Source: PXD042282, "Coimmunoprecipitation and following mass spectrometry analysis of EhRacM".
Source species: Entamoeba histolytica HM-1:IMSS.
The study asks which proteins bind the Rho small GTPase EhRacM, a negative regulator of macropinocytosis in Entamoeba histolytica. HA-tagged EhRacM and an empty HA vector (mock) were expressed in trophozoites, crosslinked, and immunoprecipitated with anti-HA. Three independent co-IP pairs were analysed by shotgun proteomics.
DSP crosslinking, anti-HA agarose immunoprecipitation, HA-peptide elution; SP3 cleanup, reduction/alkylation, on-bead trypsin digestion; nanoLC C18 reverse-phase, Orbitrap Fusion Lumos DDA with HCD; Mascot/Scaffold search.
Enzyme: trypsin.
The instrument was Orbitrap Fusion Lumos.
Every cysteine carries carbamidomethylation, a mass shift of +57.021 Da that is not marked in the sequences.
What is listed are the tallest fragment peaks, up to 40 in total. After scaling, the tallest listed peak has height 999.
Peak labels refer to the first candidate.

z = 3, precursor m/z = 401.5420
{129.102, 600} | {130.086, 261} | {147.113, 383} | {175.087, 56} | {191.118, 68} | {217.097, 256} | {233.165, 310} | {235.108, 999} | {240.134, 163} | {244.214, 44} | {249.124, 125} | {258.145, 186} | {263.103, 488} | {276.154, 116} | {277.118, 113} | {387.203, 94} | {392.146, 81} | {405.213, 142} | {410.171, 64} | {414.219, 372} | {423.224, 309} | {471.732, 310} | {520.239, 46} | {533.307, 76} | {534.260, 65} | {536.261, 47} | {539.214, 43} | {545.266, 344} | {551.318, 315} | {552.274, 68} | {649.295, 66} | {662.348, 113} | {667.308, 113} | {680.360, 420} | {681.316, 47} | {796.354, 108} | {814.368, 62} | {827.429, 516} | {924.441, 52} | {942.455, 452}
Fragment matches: int. FD-CO = 235.108, y1-H2O+ = 129.102, y6+ = 827.429, int. FD = 263.103, y7+ = 942.455, y5+ = 680.360, y1+ = 147.113, y6++ = 414.219, y8++ = 545.266, y4+ = 551.318, y7++ = 471.732, a2+ = 233.165, y3+ = 423.224, y1-NH3+ = 130.086, y2-H2O+ = 258.145, y3-H2O+ = 405.213, int. FE-CO = 249.124, y2+ = 276.154, y5-H2O+ = 662.348, int. FE = 277.118, int. DFE = 392.146, y4-H2O+ = 533.307, int. FDF = 410.171, y7-H2O+ = 924.441, y8-H2O++ = 536.261, b8-NH3++ = 520.239, int. FDFE = 539.214
Match: LFDFEKFEK 99%
Modifications: none
Elemental formula: C59H83N11O16
Calculated monoisotopic mass: 1201.6019 Da
Precursor error: +1.9 ppm
Share of listed intensity explained: 86%
Cleavages seen: 8 of 8
Protein match: F-box domain containing membrane protein, putative (EHI_096400, C4LWF3)
Taxon: Entamoeba histolytica
Order not shown by the fragments: none